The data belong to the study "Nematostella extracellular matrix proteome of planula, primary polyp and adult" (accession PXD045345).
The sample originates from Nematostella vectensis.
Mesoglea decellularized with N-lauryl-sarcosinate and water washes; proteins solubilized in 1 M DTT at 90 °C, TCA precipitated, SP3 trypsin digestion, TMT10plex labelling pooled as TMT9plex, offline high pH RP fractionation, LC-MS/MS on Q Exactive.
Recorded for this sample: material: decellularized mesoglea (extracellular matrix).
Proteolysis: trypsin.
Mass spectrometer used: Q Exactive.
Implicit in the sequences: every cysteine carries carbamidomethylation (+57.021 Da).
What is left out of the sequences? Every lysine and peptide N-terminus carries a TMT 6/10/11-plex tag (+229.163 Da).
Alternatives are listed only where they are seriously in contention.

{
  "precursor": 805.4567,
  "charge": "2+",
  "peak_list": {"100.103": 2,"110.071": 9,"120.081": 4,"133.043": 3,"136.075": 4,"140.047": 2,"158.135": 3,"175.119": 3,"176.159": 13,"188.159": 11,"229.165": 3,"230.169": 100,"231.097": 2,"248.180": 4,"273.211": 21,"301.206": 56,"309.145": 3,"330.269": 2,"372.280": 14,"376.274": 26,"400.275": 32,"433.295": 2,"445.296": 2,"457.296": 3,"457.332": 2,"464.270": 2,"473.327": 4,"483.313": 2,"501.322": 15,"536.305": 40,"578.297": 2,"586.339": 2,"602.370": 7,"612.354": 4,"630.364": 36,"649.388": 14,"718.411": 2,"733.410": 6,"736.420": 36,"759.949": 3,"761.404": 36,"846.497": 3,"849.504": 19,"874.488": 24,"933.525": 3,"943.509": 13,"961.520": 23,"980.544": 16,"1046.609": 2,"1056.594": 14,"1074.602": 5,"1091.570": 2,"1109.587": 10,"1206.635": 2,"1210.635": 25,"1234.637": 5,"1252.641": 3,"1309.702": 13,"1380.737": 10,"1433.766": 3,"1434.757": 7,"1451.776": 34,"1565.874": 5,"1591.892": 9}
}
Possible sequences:
1) AVTEMLSICK, 0.99
Formula: C64[13C]8H126N14[15N]2O20S2 | Mass error: +0.2 ppm | Intensity explained: 81% | Bond coverage: 9 of 9 | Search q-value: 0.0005 | Protein: Talin (NEMVEDRAFT_v1g159935, A7RL15) | Taxon: Nematostella vectensis | Order taken from the database: none
Ion assignments: 376.27 (y1), 536.31 (y2), 649.39 (y3), 736.42 (y4), 849.50 (y5), 980.54 (y6), 1109.59 (y7), 1210.64 (y8), 1309.70 (y9), 301.21 (b1), 400.28 (b2), 501.32 (b3), 630.36 (b4), 761.40 (b5), 874.49 (b6), 961.52 (b7), 1074.60 (b8), 1234.64 (b9), 718.41 (y4-H2O), 1091.57 (y7-H2O), 483.31 (b3-H2O), 612.35 (b4-H2O), 943.51 (b7-H2O), 1056.59 (b8-H2O), 273.21 (a1), 372.28 (a2), 473.33 (a3), 602.37 (a4), 733.41 (a5), 846.50 (a6), 933.53 (a7), 1046.61 (a8), 1206.64 (a9), 231.10 (internal TE), 133.04 (imm. C(cam)), 230.17 (intact tag)